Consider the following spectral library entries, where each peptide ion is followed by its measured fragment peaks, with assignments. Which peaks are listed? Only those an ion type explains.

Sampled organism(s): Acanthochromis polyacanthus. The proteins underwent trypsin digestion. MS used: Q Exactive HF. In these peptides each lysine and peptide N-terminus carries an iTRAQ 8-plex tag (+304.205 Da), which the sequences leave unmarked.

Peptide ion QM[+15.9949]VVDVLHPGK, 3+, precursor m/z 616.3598
```
110.072		999 imm. H
305.209		138 tag ion
433.266		105 b1
451.316		216 y1
508.336		149 y2
605.390		394 y3
829.467		100 b5-CH4SO
893.478		100 b5
928.532		76 b6-CH4SO
992.530		66 b6
1041.612		51 b7-CH4SO
1105.616		55 b7
```
Est. probability: 99%